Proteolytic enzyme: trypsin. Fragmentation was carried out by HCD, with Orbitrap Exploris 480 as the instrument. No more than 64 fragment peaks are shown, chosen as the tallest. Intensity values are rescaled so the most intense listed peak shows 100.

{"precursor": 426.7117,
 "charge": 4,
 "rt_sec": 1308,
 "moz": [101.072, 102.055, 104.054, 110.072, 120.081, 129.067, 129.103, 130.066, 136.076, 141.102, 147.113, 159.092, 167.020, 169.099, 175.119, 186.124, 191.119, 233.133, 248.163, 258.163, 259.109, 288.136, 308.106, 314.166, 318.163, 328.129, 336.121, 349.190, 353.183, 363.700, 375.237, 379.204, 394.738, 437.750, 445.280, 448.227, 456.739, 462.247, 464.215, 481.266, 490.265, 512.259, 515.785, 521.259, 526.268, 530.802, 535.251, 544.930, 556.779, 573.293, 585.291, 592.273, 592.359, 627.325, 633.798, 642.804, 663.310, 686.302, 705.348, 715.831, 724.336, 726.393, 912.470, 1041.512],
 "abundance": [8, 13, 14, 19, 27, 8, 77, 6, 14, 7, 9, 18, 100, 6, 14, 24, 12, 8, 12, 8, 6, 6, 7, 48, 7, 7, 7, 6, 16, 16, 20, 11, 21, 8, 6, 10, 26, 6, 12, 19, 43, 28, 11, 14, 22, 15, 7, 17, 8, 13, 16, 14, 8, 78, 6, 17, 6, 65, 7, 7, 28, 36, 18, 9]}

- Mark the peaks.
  {"a2": 101.07, "Imm-E": 102.06, "Imm-H": 110.07, "b2": 129.07, "Imm-Y": 136.08, "Imm-W": 159.09, "y1": 175.12, "internal-GK": 186.12, "y5^2": 314.17, "internal-YDG": 336.12, "internal-GKY": 349.19, "y6^2": 363.70, "y3": 375.24, "y7-17^2": 448.23, "y7^2": 456.74, "internal-GKYD": 464.22, "y4": 490.27, "y8-18^2": 512.26, "y8^2": 521.26, "b5": 535.25, "y14^3": 544.93, "y9^2": 556.78, "y10^2": 585.29, "b6": 592.27, "y5": 627.33, "y11-18^2": 633.80, "y11^2": 642.80, "b7": 663.31, "y12-17^2": 715.83, "y12^2": 724.34, "y6": 726.39, "y7": 912.47, "y8": 1041.51}

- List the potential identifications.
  {"AGKYDGAEWVHDSLR": "confident"}